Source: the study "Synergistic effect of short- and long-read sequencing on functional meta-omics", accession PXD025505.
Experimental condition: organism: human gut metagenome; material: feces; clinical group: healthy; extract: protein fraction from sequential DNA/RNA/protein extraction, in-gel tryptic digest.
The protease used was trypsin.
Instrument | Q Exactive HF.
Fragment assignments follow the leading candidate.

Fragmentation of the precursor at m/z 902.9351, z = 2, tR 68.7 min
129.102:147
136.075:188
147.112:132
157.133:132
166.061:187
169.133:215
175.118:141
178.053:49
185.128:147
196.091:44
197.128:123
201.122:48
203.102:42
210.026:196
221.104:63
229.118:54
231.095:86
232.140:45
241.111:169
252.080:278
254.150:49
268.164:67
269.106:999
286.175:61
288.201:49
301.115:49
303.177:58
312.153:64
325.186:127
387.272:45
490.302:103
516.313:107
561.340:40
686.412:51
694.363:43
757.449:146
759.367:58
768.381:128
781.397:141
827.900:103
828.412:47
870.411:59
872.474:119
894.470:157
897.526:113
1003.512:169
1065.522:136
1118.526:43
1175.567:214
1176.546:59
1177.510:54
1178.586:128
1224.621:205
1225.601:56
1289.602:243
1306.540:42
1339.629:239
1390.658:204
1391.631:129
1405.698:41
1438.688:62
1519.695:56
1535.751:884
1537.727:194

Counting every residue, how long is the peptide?
Residues: 17.

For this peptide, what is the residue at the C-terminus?
R (arginine).

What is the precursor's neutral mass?
Neutral mass = 2 × (m/z − 1.00728) = 1803.856 Da.

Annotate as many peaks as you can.
175.118	y1
288.201	y2
387.272	y3
516.313	y4
686.412	y6
757.449	y7
872.474	y8
1003.512	y9
1118.526	y10
1175.567	y11
1289.602	y12
1390.658	y13
1519.695	y14
185.128	b2
286.175	b3
268.164	b3-H2O
157.133	a2

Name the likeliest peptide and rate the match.
ALTETNGDMDAAVEVLR
Estimated confidence: highly likely
Runners-up: nothing close